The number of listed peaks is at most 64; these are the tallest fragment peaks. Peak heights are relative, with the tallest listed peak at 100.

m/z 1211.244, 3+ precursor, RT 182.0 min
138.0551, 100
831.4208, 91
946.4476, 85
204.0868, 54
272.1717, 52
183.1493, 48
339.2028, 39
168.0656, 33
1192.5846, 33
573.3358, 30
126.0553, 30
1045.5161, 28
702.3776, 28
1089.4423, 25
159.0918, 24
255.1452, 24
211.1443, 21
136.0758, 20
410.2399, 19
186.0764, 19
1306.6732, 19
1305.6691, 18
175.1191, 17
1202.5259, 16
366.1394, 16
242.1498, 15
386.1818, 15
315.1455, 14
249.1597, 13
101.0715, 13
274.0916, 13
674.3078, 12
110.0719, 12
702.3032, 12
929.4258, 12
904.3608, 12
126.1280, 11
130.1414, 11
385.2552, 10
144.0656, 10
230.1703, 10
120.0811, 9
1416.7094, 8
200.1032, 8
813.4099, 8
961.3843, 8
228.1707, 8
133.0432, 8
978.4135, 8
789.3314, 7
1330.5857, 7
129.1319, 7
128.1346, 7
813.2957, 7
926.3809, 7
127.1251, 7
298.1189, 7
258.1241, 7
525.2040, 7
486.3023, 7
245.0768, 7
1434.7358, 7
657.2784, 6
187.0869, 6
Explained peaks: y1+ +R = 175.1191, y2+ +P = 272.1717, y3+ +I = 385.2552, y4+ +T = 486.3023, y5+ +S = 573.3358, y6+ +E = 702.3776, y7+ +E = 831.4208, y8+ +N[+0.9840] = 946.4476, y9+ +V = 1045.5161, y10+ +F = 1192.5846, y11+ +L = 1305.6691, b6+ = 702.3032, b7+ +S = 789.3314, b8+ +D = 904.3608, b9+ +G = 961.3843, b10+ +Q = 1089.4423, b11+ +L = 1202.5259, b12+ +Q = 1330.5857, y2-NH3+ = 255.1452, y7-H2O+ = 813.4099, y8-NH3+ = 929.4258, y12-NH3+ = 1416.7094, b12-NH3++ = 657.2784, a2+ = 249.1597, a6+ = 674.3078, int(PI-CO) = 183.1493, int(QA) = 200.1032, int(PI) = 211.1443, int(QL) = 242.1498, int(N[+0.9840]E) = 245.0768, int(AW) = 258.1241, int(WQ) = 315.1455, int(PIQ) = 339.2028, int(QAW) = 386.1818, int(PIQA) = 410.2399, immonium Q = 101.0715, immonium H = 110.0719, immonium F = 120.0811, immonium C(cam) = 133.0432, immonium Y = 136.0758, immonium W = 159.0918, y11+ isotope = 1306.6732
Call: YLC[+57.0215]GAHSDGQLQEGSPIQAWQLFVN[+0.9840]EESTIPR (prob. 99%)
Share of listed intensity explained: 69%
Species: Homo sapiens

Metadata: The material is from Homo sapiens. Recorded for this sample: material: induced sputum supernatant. The digesting enzyme was trypsin. Which fragmentation method? HCD.